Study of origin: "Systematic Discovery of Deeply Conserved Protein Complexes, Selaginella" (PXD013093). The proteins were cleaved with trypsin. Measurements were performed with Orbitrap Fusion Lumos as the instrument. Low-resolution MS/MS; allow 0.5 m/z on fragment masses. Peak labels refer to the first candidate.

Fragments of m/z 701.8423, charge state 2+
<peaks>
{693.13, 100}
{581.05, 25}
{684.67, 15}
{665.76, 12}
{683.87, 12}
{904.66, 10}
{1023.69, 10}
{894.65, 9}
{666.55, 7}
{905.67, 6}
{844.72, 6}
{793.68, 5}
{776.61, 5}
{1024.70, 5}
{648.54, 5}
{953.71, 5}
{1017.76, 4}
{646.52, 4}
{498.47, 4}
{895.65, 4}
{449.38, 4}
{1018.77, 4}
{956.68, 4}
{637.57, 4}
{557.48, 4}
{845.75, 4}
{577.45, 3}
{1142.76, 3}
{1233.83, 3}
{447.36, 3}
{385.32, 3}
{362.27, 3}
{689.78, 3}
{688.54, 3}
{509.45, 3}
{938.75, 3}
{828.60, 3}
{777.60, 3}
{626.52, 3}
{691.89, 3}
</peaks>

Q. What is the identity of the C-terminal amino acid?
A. Lysine [K].

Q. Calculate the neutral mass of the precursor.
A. 1401.670 Da, where the mass equals 2 times (m/z − 1.00728).

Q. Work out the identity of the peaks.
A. 362.27 b3-H2O+, 447.36 y3+, 509.45 b4+, 557.48 y4-H2O+, 581.05 y9++, 637.57 y10++, 646.52 y5+, 693.13 prec-H2O++, 776.61 y6-NH3+, 777.60 y6-NH3+ 13C, 793.68 y6+, 828.60 b7+, 894.65 y7+, 895.65 y7+ 13C, 938.75 b8-H2O+, 956.68 b8+, 1023.69 y8+, 1024.70 y8+ 13C

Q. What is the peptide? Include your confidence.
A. {"ELHETFAQWNK": "firm"}

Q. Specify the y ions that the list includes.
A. y3, y5, y6, y7, y8, y9 and y10.